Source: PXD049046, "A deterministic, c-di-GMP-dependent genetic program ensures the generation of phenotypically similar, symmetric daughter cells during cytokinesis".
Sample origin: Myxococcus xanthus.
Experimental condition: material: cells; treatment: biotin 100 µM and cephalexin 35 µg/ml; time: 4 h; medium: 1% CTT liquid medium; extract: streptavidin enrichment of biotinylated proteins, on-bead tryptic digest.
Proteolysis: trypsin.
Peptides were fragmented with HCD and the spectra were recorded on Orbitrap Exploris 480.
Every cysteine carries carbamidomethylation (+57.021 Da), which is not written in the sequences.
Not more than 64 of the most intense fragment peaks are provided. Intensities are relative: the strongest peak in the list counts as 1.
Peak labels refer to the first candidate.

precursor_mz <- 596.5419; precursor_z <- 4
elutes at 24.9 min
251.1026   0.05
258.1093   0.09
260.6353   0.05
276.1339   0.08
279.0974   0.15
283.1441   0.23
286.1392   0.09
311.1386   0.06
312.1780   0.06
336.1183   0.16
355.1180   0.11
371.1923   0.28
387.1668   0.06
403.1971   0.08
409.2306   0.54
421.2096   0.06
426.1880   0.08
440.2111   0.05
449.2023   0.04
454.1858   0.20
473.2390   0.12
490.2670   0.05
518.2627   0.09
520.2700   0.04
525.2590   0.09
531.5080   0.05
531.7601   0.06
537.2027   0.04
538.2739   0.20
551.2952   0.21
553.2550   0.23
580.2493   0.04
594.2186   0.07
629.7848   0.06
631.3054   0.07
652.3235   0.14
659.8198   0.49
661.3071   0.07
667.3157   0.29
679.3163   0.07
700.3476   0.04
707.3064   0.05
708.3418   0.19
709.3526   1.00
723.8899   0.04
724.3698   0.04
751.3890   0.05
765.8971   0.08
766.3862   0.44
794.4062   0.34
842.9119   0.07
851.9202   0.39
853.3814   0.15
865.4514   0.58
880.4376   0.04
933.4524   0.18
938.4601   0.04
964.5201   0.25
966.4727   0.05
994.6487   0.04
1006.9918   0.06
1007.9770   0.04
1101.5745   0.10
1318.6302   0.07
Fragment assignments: 312.1780 y2, 409.2306 y3, 538.2739 y4, 667.3157 y5, 766.3862 y6, 865.4514 y7, 964.5201 y8, 1101.5745 y9, 551.2952 y9++, 631.3054 y10++, 421.2096 y10+++, 1318.6302 y11, 659.8198 y11++, 440.2111 y11+++, 709.3526 y12++, 473.2390 y12+++, 765.8971 y13++, 794.4062 y14++, 851.9202 y15++, 933.4524 y16++, 1006.9918 y17++, 371.1923 b3, 518.2627 b4, 853.3814 b7, 260.6353 y4-H2O++, 700.3476 y12-H2O++, 842.9119 y15-H2O++, 490.2670 a4, 251.1026 int YD-CO, 258.1093 int EQ, 276.1339 int QF, 279.0974 int YD, 283.1441 int FY-CO, 286.1392 int DGI, 311.1386 int FY, 336.1183 int YDG, 355.1180 int GCH, 449.2023 int YDGI, 454.1858 int VGCH
Top candidate: LEQFYDGIVGCHVVVEEPHR
Probability: 99%
Close rivals: none
Formula: C106H159N29O32S
Calculated monoisotopic mass: 2382.1427 Da
Precursor error: -1.7 ppm
Matched intensity: 81%
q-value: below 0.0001
Stretches of unproven order: L1-Q3, H19-R20